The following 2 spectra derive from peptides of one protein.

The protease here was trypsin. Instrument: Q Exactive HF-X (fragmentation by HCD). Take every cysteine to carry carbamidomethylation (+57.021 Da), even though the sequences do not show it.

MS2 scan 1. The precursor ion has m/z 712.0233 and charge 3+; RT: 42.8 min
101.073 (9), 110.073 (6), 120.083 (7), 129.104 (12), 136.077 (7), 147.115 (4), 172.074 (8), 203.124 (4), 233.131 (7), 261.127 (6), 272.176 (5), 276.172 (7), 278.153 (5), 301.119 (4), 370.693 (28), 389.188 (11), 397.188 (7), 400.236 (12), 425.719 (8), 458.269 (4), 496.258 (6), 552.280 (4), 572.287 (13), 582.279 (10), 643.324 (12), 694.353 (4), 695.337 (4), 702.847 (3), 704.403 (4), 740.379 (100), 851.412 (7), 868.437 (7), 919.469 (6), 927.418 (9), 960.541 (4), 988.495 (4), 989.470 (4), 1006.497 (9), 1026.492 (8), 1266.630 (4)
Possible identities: {"GNETFKLESPYQPAGDQPR": 0.99}
Assigned peaks:
ion	m/z
y2	272.176
y3	400.236
y5	572.287
y6	643.324
y7	740.379
y7^2	370.693
y8	868.437
b2	172.074
b3	301.119
b8	919.469
b9	1006.497
b10^2	552.280
b11	1266.630
y8-NH3	851.412
y8-H2O^2	425.719
b9-H2O	988.495
b9-NH3	989.470
internal-PY-CO	233.131
internal-PY	261.127
internal-PYQ	389.188
internal-KLES	458.269
Q immonium	101.073
F immonium	120.083
Y immonium	136.077

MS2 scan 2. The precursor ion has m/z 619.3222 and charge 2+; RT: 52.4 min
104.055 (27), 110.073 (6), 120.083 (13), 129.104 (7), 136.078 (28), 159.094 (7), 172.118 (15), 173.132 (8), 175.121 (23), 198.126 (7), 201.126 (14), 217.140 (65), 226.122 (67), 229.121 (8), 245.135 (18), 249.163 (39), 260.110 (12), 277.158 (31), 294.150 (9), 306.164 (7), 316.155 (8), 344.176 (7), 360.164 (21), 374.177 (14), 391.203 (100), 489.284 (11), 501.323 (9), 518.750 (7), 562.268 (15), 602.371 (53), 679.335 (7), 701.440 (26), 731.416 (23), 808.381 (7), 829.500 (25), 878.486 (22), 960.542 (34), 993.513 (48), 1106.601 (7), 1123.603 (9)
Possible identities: {"MLDFETAAAIR": 0.90}
Assigned peaks:
ion	m/z
y1	175.121
y5	501.323
y6	602.371
y7	731.416
y8	878.486
y9	993.513
y10	1106.601
b2	245.135
b3	360.164
a2	217.140
M immonium	104.055
F immonium	120.083
Likely also present: IYMQVINSLR, 2+, precursor 618.85. Ions: b2 277.158, y4 489.284, y6 701.440, y7 829.500, y8 960.542, y9 1123.603

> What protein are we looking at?
UvrABC system protein B (uvrB, A0A1D2LJC5, Brochothrix thermosphacta).

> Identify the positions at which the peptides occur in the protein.
GNETFKLESPYQPAGDQPR (2-20), MLDFETAAAIR (630-640).

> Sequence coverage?
Residues covered: 30; residues in the protein: 653; coverage: 5%.